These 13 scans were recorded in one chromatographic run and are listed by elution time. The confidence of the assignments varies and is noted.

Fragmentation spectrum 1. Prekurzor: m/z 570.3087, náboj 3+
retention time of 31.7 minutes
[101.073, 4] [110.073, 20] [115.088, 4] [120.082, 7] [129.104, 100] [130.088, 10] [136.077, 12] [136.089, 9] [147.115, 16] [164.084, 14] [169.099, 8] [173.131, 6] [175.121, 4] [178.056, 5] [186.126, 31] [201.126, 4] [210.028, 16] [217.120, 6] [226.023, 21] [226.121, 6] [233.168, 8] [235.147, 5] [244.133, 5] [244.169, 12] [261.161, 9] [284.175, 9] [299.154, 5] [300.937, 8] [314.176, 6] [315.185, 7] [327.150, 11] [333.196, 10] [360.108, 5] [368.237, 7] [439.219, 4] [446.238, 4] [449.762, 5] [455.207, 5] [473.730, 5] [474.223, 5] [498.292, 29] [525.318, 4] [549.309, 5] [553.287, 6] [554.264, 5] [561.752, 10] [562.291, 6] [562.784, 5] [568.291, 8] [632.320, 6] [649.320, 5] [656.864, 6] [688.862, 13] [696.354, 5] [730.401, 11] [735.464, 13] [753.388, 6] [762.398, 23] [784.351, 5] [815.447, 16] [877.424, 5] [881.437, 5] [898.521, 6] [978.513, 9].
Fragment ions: 147.115: y1 | 284.175: y2 | 525.318: y4 | 735.464: y6 | 368.237: y6²⁺ | 632.320: y10²⁺ | 688.862: y11²⁺ | 762.398: y12²⁺ | 186.126: b2 | 333.196: b3 | 129.104: y1-H2O | 130.088: y1-NH3 | 656.864: y11-CH4SO²⁺ | 730.401: y12-CH4SO²⁺ | 753.388: y12-H2O²⁺ | 169.099: b2-NH3 | 315.185: b3-H2O | 101.073: immonium Q | 110.073: immonium H | 120.082: immonium F
First choice: GKFIEM[Oxidation]DHPLIQHK (99%)
Modified residues: oxidation on M6
Calculated monoisotopic mass: 1707.8767 Da
Cleavages seen: 7 of 13
Protein match: Uracil phosphoribosyltransferase (upp, A0AB35FYW6)
Species: Leuconostoc gelidum
Order not shown by the fragments: G1-K2, E5-H8, P9-L10, I11-Q12

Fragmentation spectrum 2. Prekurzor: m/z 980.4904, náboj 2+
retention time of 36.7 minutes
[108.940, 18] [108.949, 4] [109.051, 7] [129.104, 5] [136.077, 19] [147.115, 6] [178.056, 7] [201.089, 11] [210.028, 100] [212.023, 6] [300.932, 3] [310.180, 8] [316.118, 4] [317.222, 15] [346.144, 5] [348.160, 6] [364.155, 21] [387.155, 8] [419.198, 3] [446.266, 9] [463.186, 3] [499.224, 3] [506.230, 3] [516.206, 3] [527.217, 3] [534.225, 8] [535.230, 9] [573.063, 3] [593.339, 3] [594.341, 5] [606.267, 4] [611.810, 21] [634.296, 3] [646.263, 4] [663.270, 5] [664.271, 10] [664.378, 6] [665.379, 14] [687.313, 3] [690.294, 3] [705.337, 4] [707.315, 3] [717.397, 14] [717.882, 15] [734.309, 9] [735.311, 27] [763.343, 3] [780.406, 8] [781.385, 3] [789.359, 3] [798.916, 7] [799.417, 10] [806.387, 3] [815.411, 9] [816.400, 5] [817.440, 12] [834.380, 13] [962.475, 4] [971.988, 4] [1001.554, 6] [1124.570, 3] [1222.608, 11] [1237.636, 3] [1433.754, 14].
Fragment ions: 147.115: y1 | 310.180: y2 | 1237.636: y10 | 1433.754: y12 | 798.916: y13²⁺ | 201.089: b2 | 364.155: b3 | 527.217: b4 | 129.104: y1-H2O | 346.144: b3-H2O | 606.267: b5-H2O | 705.337: b6-H2O | 499.224: a4 | 136.077: immonium Y | 799.417: y13²⁺ isotope
First choice: EAYYPVNNDKNTQIYK (90%)
Modified residues: none
Calculated monoisotopic mass: 1958.9374 Da
Cleavages seen: 6 of 15
Order not shown by the fragments: E1-A2, P5-V6, N7-I14

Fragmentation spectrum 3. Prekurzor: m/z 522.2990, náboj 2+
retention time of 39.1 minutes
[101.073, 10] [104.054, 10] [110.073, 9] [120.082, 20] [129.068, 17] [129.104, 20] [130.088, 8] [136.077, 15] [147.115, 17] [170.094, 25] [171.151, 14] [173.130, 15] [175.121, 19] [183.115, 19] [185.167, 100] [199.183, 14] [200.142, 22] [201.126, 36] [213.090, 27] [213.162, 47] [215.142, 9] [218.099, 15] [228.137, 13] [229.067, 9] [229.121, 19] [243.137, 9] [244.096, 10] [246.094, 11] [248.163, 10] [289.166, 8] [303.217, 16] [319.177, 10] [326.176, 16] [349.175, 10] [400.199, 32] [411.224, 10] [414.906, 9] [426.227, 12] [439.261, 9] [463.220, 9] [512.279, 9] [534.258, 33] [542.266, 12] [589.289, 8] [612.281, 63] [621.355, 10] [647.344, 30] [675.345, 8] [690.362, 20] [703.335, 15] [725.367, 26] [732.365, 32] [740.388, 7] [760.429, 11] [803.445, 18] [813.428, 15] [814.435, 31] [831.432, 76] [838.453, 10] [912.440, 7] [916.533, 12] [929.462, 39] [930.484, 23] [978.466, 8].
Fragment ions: 147.115: y1 | 248.163: y2 | 411.224: y3 | 512.279: y4 | 675.345: y5 | 732.365: y6 | 831.432: y7 | 213.162: b2 | 129.104: y1-H2O | 130.088: y1-NH3 | 813.428: y7-H2O | 185.167: a2 | 136.077: immonium Y
First choice: IVVGYTYTK (99%)
Modified residues: none
Calculated monoisotopic mass: 1042.5699 Da
Cleavages seen: 7 of 8
Order not shown by the fragments: I1-V2

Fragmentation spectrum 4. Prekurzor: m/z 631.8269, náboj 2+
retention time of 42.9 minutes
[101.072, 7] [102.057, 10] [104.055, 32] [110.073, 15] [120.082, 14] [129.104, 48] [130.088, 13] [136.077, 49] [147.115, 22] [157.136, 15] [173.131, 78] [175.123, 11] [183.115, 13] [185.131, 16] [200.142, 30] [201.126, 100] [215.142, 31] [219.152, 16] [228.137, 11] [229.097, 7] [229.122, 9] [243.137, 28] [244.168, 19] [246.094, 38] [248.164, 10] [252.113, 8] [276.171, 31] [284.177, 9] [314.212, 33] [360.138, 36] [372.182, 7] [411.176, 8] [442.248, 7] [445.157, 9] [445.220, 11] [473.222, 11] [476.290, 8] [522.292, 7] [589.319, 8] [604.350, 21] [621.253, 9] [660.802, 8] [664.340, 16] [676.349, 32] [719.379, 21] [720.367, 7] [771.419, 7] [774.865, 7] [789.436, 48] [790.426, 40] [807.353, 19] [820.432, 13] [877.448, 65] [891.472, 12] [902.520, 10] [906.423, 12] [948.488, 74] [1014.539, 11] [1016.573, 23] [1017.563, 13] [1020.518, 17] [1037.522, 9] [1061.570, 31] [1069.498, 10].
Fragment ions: 147.115: y1 | 664.340: y6 | 820.432: y8 | 891.472: y9 | 1020.518: y10 | 243.137: b2 | 372.182: b3 | 129.104: y1-H2O | 130.088: y1-NH3 | 215.142: a2 | 102.057: immonium E | 104.055: immonium M
First choice: LEEAGVSMGEIK (90%); or MNNIISFGTHK as its M+1 isotope (5%)
Different peptides fit this precursor.
Modified residues: none
Calculated monoisotopic mass: 1261.6224 Da
Cleavages seen: 5 of 11
Order not shown by the fragments: L1-E2, G5-V6, S7-I11
Another precursor seems to contribute: SIIASADQSLTR (2+), giving 175.123: y1 | 201.126: b2 | 276.171: y2 | 314.212: b3 | 476.290: y4 | 604.350: y5 | 719.379: y6 | 877.448: y8 | 948.488: y9 | 1061.570: y10

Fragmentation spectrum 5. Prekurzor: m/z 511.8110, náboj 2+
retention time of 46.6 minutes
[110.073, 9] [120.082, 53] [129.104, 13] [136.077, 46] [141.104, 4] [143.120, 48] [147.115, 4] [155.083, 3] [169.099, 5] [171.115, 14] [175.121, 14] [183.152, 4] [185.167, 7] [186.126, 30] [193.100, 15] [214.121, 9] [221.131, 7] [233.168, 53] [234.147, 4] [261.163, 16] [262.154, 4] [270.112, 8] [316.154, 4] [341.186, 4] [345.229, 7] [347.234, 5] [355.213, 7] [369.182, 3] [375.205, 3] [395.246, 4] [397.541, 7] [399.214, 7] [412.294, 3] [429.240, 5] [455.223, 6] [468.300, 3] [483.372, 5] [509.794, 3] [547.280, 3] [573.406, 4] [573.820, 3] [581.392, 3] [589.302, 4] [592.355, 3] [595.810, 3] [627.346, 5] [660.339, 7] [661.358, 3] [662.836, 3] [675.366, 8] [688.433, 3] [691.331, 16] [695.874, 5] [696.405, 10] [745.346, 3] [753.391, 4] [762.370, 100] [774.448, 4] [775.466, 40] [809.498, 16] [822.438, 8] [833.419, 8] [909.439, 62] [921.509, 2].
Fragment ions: 147.115: y1 | 355.213: y3 | 468.300: y4 | 809.498: y7 | 214.121: b2 | 129.104: y1-H2O | 186.126: a2 | 110.073: immonium H
First choice: NVLDIIHAK (90%)
Modified residues: none
Calculated monoisotopic mass: 1021.5920 Da
Cleavages seen: 4 of 8
Protein match: 3-hydroxy-3-methylglutaryl coenzyme A reductase (KII88_02735, A0AB35FXZ5)
Species: Leuconostoc gelidum
Order not shown by the fragments: N1-V2, L3-I5, H7-A8

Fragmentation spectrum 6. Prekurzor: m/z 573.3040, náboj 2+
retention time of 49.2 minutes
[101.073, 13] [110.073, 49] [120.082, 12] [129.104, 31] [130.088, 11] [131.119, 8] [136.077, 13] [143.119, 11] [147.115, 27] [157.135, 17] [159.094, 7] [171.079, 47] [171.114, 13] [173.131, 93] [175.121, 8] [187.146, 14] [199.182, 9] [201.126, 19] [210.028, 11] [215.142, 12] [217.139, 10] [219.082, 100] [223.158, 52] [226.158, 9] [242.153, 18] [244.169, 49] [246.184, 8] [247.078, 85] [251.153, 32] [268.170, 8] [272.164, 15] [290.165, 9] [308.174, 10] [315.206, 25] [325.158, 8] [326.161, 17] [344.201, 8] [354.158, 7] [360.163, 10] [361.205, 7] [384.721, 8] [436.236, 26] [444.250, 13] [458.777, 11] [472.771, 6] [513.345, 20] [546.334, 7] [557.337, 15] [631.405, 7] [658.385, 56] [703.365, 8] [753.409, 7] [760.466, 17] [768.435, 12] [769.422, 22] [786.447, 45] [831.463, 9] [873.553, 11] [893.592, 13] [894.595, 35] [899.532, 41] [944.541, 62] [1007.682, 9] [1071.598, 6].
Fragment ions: 147.115: y1 | 244.169: y2 | 315.206: y3 | 444.250: y4 | 557.337: y5 | 658.385: y6 | 786.447: y7 | 899.532: y8 | 247.078: b2 | 360.163: b3 | 129.104: y1-H2O | 130.088: y1-NH3 | 226.158: y2-H2O | 768.435: y7-H2O | 769.422: y7-NH3 | 384.721: y7-H2O²⁺ | 219.082: a2 | 101.073: immonium Q
First choice: DMLQTLEAPK (99%)
Modified residues: none
Calculated monoisotopic mass: 1144.5798 Da
Cleavages seen: 8 of 9
Protein match: NH(3)-dependent NAD(+) synthetase (nadE, A0AB35FZU7)
Species: Leuconostoc gelidum
Order not shown by the fragments: D1-M2
Another precursor seems to contribute: HIGPLLPGIVK (2+), giving 246.184: y2 | 251.153: b2 | 308.174: b3 | 513.345: y5 | 631.405: b6 | 893.592: y9

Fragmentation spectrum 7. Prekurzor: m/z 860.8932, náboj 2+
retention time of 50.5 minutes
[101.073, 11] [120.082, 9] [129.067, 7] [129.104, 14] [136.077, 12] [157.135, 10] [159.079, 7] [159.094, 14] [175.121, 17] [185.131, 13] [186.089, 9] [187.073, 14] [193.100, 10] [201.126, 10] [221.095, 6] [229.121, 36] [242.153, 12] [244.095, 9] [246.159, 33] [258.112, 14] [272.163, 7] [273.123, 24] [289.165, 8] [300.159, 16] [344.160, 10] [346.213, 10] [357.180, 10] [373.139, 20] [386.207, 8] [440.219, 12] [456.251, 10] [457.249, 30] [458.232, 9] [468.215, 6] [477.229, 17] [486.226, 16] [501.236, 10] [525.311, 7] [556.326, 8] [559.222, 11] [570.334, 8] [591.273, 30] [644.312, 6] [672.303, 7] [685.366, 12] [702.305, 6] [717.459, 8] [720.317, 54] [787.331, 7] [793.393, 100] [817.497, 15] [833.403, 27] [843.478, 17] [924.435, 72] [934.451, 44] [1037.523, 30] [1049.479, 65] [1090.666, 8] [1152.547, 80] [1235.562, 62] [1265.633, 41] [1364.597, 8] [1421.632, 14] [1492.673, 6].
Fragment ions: 175.121: y1 | 289.165: y2 | 477.229: y4 | 591.273: y5 | 720.317: y6 | 833.403: y7 | 934.451: y8 | 1049.479: y9 | 1235.562: y10 | 1364.597: y11 | 1421.632: y12 | 1492.673: y13 | 229.121: b2 | 300.159: b3 | 357.180: b4 | 486.226: b5 | 672.303: b6 | 787.331: b7 | 702.305: y6-H2O | 468.215: b5-H2O | 201.126: a2 | 272.163: a3 | 458.232: a5 | 644.312: a6 | 244.095: int. DAG | 258.112: int. AGE | 373.139: int. DAGE | 159.094: immonium W
First choice: LDAGEWDTIENGMNR (99%)
Modified residues: none
Calculated monoisotopic mass: 1719.7522 Da
Cleavages seen: 12 of 14
Order not shown by the fragments: L1-D2, G12-M13
Another precursor seems to contribute: LASGQIDIMPTYADAR (2+), giving 185.131: b2 | 246.159: y2 | 457.249: b5 | 570.334: b6 | 793.393: y7 | 924.435: y8 | 1037.523: y9 | 1152.547: y10 | 1265.633: y11

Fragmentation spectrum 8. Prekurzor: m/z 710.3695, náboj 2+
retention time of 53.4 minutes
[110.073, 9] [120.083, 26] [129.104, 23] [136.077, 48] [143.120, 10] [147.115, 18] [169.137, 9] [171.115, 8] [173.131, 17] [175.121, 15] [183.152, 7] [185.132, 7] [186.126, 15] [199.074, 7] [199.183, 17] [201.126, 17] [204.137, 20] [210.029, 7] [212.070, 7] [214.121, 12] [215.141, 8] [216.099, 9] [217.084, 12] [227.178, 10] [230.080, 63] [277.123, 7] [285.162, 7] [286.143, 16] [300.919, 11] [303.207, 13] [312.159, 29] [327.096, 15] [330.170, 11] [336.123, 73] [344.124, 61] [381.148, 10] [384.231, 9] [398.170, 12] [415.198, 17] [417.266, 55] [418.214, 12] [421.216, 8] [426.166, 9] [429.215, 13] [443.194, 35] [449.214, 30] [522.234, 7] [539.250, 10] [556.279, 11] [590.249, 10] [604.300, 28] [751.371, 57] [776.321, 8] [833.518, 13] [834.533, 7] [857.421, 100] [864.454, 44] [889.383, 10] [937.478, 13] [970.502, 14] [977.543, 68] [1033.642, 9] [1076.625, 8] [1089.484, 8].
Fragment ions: 147.115: y1 | 204.137: y2 | 303.207: y3 | 604.300: y6 | 751.371: y7 | 864.454: y8 | 977.543: y9 | 230.080: b2 | 344.124: b3 | 443.194: b4 | 556.279: b5 | 129.104: y1-H2O | 186.126: y2-H2O | 212.070: b2-H2O | 327.096: b3-NH3 | 426.166: b4-NH3 | 539.250: b5-NH3 | 415.198: a4 | 120.083: immonium F
First choice: DNNVLIFGEDVGK (99%)
Modified residues: none
Calculated monoisotopic mass: 1418.7042 Da
Cleavages seen: 9 of 12
Order not shown by the fragments: D1-N2, G8-D10

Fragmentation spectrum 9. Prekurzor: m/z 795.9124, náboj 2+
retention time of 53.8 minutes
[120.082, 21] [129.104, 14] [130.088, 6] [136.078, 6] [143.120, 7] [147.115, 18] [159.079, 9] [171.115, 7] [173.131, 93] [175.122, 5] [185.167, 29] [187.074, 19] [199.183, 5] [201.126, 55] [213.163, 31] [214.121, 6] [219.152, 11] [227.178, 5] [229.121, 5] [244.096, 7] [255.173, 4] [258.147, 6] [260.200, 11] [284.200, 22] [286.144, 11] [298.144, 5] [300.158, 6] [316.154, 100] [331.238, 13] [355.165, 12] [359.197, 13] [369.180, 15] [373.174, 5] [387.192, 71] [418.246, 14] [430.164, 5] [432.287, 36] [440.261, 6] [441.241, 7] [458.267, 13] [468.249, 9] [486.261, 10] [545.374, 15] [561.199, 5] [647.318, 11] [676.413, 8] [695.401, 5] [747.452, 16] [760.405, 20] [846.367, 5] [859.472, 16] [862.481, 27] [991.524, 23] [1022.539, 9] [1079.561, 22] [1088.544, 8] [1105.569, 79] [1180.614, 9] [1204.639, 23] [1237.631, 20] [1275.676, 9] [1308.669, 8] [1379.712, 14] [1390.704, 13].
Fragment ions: 147.115: y1 | 260.200: y2 | 331.238: y3 | 432.287: y4 | 545.374: y5 | 676.413: y6 | 747.452: y7 | 862.481: y8 | 991.524: y9 | 1105.569: y10 | 1204.639: y11 | 1275.676: y12 | 1390.704: y13 | 201.126: b2 | 316.154: b3 | 387.192: b4 | 486.261: b5 | 129.104: y1-H2O | 130.088: y1-NH3 | 1088.544: y10-NH3 | 298.144: b3-H2O | 369.180: b4-H2O | 468.249: b5-H2O | 173.131: a2 | 359.197: a4 | 458.267: a5 | 143.120: int. AV-CO | 159.079: int. DA-CO | 171.115: int. AV | 187.074: int. DA | 214.121: int. VN | 229.121: int. LD | 244.096: int. NE | 286.144: int. DAV | 300.158: int. LDA | 430.164: int. NEDA
First choice: SLDAVNEDAMITALK (99%)
Modified residues: none
Calculated monoisotopic mass: 1589.7971 Da
Cleavages seen: 13 of 14
Protein match: NAD(P)H-binding protein (KII88_02290, A0AB35FXS1)
Species: Leuconostoc gelidum
Order not shown by the fragments: S1-L2
Another precursor seems to contribute: IVAAGTGYVLNDGSVR (2+), giving 175.122: y1 | 213.163: b2 | 284.200: b3 | 418.246: y4 | 647.318: y6 | 760.405: y7 | 859.472: y8 | 1022.539: y9 | 1079.561: y10 | 1180.614: y11 | 1237.631: y12 | 1308.669: y13 | 1379.712: y14

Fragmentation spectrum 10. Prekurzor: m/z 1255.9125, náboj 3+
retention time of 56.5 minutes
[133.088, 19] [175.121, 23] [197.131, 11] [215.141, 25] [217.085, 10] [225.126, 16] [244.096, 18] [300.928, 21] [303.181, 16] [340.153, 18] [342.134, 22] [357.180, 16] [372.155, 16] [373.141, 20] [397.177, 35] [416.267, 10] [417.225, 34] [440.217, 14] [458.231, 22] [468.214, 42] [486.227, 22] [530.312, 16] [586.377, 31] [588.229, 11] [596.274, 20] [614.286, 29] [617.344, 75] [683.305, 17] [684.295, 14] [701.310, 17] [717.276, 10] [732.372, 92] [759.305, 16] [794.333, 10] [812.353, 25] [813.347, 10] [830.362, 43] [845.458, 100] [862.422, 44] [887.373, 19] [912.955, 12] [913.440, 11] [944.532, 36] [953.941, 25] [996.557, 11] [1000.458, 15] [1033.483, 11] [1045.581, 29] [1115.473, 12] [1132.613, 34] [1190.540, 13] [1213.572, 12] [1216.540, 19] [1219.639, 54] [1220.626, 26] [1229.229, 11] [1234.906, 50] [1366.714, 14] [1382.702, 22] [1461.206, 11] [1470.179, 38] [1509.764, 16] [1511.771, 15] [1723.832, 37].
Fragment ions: 175.121: y1 | 416.267: y4 | 586.377: y6 | 1115.473: b9 | 813.347: b14-NH3²⁺
First choice: TPM[Oxidation]M[Oxidation]WDIAHEVGQNAGKDDEWGMAQFSDGIALGR (35%); or TPMM[Oxidation]WDIAHEVGQNAGKDDEWGM[Oxidation]AQFSDGIALGR (10%); or TPM[Oxidation]MWDIAHEVGQNAGKDDEWGM[Oxidation]AQFSDGIALGR (10%)
Positional isomers that this scan does not fully resolve.

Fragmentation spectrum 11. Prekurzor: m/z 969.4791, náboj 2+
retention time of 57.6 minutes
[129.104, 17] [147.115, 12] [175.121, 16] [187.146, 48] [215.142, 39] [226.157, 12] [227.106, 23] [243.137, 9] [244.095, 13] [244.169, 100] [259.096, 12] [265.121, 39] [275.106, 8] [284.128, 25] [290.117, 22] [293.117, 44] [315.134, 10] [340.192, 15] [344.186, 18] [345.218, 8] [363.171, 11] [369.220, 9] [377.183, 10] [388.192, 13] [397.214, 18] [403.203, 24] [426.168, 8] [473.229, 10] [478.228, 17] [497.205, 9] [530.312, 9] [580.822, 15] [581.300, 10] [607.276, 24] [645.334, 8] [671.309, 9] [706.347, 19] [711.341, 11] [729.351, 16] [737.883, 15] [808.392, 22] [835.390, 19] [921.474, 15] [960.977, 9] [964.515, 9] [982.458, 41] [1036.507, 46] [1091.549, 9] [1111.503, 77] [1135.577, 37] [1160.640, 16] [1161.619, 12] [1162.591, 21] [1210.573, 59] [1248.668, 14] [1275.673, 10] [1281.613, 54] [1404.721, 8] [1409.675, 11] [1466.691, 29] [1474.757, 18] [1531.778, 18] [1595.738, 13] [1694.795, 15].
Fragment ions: 147.115: y1 | 244.169: y2 | 1091.549: y9 | 1162.591: y10 | 1275.673: y11 | 1404.721: y12 | 290.117: b2 | 403.203: b3 | 1694.795: b14 | 129.104: y1-H2O | 226.157: y2-H2O | 960.977: parent-NH3²⁺
First choice: SW[Oxidation]LMELAEEQFAKDPK (50%); or SWLM[Oxidation]ELAEEQFAKDPK (50%)
Positional isomers that this scan does not fully resolve.
Protein match: Decarboxylating 6-phosphogluconate dehydrogenase (gnd, A0AB35G114)
Species: Leuconostoc gelidum
Another precursor seems to contribute: TLEEGQAVEFEVETSDR (2+), giving 175.121: y1 | 215.142: b2 | 344.186: b3 | 377.183: y3 | 473.229: b4 | 478.228: y4 | 607.276: y5 | 706.347: y6 | 729.351: b7 | 835.390: y7 | 982.458: y8 | 1111.503: y9 | 1210.573: y10 | 1281.613: y11 | 1409.675: y12 | 1466.691: y13 | 1595.738: y14

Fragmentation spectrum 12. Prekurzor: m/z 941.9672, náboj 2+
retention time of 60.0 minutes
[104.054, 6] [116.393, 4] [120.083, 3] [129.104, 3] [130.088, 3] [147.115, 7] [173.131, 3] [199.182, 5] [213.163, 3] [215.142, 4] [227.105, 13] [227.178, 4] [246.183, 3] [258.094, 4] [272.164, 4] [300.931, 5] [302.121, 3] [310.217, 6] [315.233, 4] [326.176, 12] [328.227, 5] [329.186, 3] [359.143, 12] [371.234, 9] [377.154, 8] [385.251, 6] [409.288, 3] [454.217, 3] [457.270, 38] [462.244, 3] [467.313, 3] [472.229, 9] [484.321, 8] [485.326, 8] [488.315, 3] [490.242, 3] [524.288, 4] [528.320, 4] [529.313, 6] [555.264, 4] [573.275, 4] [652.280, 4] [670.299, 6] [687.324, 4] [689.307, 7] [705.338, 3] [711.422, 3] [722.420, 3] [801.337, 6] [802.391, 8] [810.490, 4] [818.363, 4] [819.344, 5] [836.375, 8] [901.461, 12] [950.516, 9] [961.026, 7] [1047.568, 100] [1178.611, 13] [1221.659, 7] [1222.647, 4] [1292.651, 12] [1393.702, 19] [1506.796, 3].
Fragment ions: 147.115: y1 | 246.183: y2 | 488.315: y4 | 722.420: y6 | 950.516: y8 | 1047.568: y9 | 524.288: y9²⁺ | 1178.611: y10 | 1292.651: y11 | 1393.702: y12 | 1506.796: y13 | 377.154: b4 | 490.242: b5 | 705.338: b7 | 836.375: b8 | 129.104: y1-H2O | 130.088: y1-NH3 | 258.094: b3-H2O | 359.143: b4-H2O | 472.229: b5-H2O | 573.275: b6-H2O | 687.324: b7-H2O | 818.363: b8-H2O | 819.344: b8-NH3 | 462.244: a5 | 213.163: int. LV | 215.142: int. TL | 329.186: int. LTN | 689.307: int. PPMSFE | 104.054: immonium M | 120.083: immonium F
First choice: GSMTLTNMPPMSFELVK (99%)
Modified residues: none
Calculated monoisotopic mass: 1881.9039 Da
Cleavages seen: 10 of 16
Order not shown by the fragments: G1-T4, P10-M11, S12-F13, E14-L15

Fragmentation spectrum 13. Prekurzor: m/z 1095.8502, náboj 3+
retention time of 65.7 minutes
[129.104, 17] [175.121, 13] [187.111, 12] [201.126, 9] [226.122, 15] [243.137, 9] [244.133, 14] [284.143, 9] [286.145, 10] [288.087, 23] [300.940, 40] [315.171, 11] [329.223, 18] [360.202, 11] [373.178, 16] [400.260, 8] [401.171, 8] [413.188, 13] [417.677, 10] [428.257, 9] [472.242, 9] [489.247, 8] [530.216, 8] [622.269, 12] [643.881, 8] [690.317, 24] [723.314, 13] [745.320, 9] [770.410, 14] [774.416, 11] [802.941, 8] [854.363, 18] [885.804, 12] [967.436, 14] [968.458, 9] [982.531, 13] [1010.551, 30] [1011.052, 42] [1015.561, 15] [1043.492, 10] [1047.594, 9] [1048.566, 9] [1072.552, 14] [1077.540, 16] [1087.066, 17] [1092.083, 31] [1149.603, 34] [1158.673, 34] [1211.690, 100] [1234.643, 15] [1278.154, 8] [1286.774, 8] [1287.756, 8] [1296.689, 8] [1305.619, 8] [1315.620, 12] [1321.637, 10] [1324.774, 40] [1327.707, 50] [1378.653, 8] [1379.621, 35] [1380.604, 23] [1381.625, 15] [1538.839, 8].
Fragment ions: 175.121: y1 | 622.269: y5 | 723.314: y6 | 854.363: y7 | 1379.621: y11 | 690.317: y11²⁺ | 1321.637: y23²⁺ | 1378.653: y24²⁺ | 288.087: b3 | 401.171: b4 | 530.216: b5 | 1315.620: y11-CH4SO | 373.178: a4
First choice: DGDLENTLEDVAQHANLAPWEIMTGM[Oxidation]QDR (90%)
Modified residues: oxidation on M26
Calculated monoisotopic mass: 3284.4714 Da
Cleavages seen: 9 of 28
Order not shown by the fragments: D1-D3, T7-A18, P19-I22, G25-D28

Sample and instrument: Sample details: material: bacterial cells; medium: meat simulation medium; time: exponential growth phase. Proteins were proteolysed with trypsin. Precursors were fragmented using HCD; instrument: Q Exactive HF-X.